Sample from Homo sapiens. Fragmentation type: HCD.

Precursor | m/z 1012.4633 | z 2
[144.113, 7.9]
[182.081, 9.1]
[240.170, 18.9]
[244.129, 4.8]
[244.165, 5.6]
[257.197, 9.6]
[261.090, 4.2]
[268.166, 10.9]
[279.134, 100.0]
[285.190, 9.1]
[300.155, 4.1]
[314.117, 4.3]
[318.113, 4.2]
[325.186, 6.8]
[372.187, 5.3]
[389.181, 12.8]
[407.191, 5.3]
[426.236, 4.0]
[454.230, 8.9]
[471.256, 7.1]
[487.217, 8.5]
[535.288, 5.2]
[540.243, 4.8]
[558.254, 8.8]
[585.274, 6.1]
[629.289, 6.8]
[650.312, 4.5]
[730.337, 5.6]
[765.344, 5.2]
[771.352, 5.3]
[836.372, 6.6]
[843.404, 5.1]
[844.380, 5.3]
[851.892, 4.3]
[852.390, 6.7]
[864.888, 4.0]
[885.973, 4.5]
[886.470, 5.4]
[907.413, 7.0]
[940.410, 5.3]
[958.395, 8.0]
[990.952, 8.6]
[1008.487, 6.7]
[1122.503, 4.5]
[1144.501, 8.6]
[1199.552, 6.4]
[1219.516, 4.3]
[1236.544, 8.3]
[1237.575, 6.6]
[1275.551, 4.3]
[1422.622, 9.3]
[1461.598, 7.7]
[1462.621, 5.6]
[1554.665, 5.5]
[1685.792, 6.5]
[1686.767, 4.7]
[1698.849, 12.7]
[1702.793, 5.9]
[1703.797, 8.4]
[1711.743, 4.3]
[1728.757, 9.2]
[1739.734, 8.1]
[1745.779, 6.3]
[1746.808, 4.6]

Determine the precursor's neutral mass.
2022.912 Da, the result of (m/z minus 1.00728) times 2.

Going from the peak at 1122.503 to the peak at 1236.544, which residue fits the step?
The observed gap, 114.041, agrees with the residue mass of asparagine (N), 114.043.

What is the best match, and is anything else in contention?
[+43.0058]-KLGEMWNNTAADDKQPY
Estimated probability: 99%

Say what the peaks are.
| m/z | ion |
|---|---|
| 144.113 | a1 |
| 182.081 | y1 |
| 244.129 | int DK |
| 257.197 | a2 |
| 261.090 | int EM |
| 268.166 | b2-NH3 |
| 279.134 | y2 |
| 285.190 | b2 |
| 300.155 | int LGE |
| 318.113 | int GEM |
| 325.186 | b3-NH3 |
| 372.187 | int DKQ |
| 389.181 | y3-H2O |
| 407.191 | y3 |
| 454.230 | b4-NH3 |
| 471.256 | b4 |
| 487.217 | int DDKQ |
| 535.288 | y4 |
| 585.274 | b5-NH3 |
| 650.312 | y5 |
| 765.344 | y6 |
| 771.352 | b6-NH3 |
| 836.372 | y7 |
| 864.888 | b15-NH3++ |
| 907.413 | y8 |
| 1122.503 | y10 |
| 1219.516 | y11-NH3 |
| 1236.544 | y11 |
| 1422.622 | y12 |
| 1728.757 | b15-NH3 |
| 1739.734 | y15 |
| 1745.779 | b15 |

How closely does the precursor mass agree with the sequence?
The calculated m/z comes out at 1012.4625, for an error of +0.7 ppm.

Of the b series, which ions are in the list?
b2, b4 and b15.

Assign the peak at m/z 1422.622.
Assignment for m/z 1422.622: y12, i.e. the last 12 residues (WNNTAADDKQPY), charge 1+.

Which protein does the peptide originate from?
High mobility group protein B1 (HMGB1, P09429), residues 128 to 144.